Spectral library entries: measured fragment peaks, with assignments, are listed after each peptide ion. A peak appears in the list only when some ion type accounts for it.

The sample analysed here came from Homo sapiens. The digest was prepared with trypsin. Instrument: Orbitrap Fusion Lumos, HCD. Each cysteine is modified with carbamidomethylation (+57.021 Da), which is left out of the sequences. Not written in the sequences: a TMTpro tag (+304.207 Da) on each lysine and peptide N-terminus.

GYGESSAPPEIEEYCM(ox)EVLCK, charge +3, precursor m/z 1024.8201
195.11 2 internal PP
227.10 3 internal PE
277.09 6 internal M(ox)E
305.21 3 cleaved tag
308.07 4 internal CM(ox)
324.10 2 internal YC
324.16 16 internal PPE
362.24 3 b1
376.15 4 internal M(ox)EV
437.12 7 internal CM(ox)E
437.24 9 internal PPEI
451.32 27 y1
525.30 6 b2
536.18 5 internal CM(ox)EV
566.28 15 internal PPEIE
582.32 4 b3
600.18 4 internal EYCM(ox)
611.35 50 y2
695.32 16 internal PPEIEE
711.36 11 b4
724.43 47 y3
798.40 10 b5
823.50 17 y4
857.43 4 a6
867.42 10 b6-H2O
885.43 29 b6
928.47 16 a7
938.45 21 b7-H2O
952.55 10 y5
956.46 100 b7
1027.00 5 y14-CH4SO^2
1027.50 9 y14-CH4SO^2 13C
1035.58 4 y6-CH4SO
1053.52 4 b8
1059.00 4 y14^2
1059.50 8 y14^2 13C
1099.58 4 y6
1195.61 6 y7-CH4SO
1259.61 5 y7
1279.61 10 b10
1358.68 3 y8-CH4SO
1392.70 6 b11
1422.67 3 y8
1521.74 5 b12
1650.78 5 b13
1813.84 3 b14
Estimated confidence: confident

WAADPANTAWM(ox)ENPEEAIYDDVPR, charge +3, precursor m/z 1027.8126
159.09 22 immonium W
175.12 14 y1
255.15 12 y2-NH3
272.17 35 y2
283.14 8 internal PAN
305.21 8 cleaved tag
356.15 8 internal PEE
371.24 35 y3
391.13 8 internal M(ox)EN
427.18 9 internal PEEA
486.27 24 y4
491.29 12 b1
562.33 16 b2
601.29 11 y5
633.37 16 b3
748.39 100 b4
764.36 27 y6
877.44 12 y7
916.48 19 b6
948.48 15 y8
1030.53 10 b7
1077.52 14 y9
1131.58 8 b8
1202.61 21 b9
1203.61 23 b9 13C
1303.62 49 y11
1304.62 65 y11 13C
1417.66 12 y12
1418.66 20 y12 13C
1546.70 14 y13
Estimated confidence: confident

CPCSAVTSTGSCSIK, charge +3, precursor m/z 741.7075
201.12 4 internal VT
228.10 4 internal STG-H2O
246.11 3 internal STG
248.07 6 internal CS
305.21 3 cleaved tag
437.25 3 a1
451.32 100 y1
465.24 58 b1
564.40 34 y2
633.42 3 y3-H2O
651.44 41 y3
722.33 12 b3
791.35 9 b4-H2O
809.36 20 b4
811.47 21 y4
852.40 6 a5
862.39 7 b5-H2O
880.40 69 b5
898.50 21 y5
937.51 6 y6-H2O
951.47 7 a6
955.52 35 y6
979.47 43 b6
1056.57 14 y7
1080.51 22 b7
1143.60 12 y8
1149.53 3 b8-H2O
1167.55 7 b8
1244.65 13 y9
1250.58 4 b9-H2O
1268.59 4 b9
Estimated confidence: confident

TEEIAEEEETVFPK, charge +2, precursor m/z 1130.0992
305.21 7 cleaved tag
406.26 4 b1
451.32 11 y1
535.30 5 b2
548.37 100 y2
636.35 4 a3
664.35 18 b3
677.43 3 y3-H2O
695.44 36 y3
777.43 20 b4
794.51 5 y4
848.47 16 b5
895.56 5 y5
977.51 13 b6
1024.60 5 y6
1106.55 15 b7
1153.64 8 y7
1235.60 15 b8
1364.64 14 b9
1437.68 4 a10
1447.68 12 b10-H2O
1465.68 16 b10
1482.76 4 y10
1536.77 3 a11
1546.75 15 b11-H2O
1564.75 8 b11
1683.82 3 a12
1711.82 12 b12
Estimated confidence: confident